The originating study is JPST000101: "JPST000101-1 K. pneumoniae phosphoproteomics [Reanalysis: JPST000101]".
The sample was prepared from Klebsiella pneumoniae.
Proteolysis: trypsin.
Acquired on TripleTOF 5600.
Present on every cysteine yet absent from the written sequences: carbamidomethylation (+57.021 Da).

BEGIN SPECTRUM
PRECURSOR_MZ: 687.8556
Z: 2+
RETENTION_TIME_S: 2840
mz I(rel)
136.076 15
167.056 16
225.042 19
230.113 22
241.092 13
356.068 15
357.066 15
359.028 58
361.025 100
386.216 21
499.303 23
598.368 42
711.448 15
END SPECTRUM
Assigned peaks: 136.076 imm(Y), 386.216 y(4), 499.303 y(5), 598.368 y(6), 711.448 y(7)
Peptide: AENYDALVIPGGR
Confidence: good, 90%
Modified residues: none | Calculated monoisotopic mass: 1373.6939 Da | Matched intensity: 31% | Bonds covered: 4 of 12 | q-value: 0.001 | Precursor neutral mass: 1373.697 Da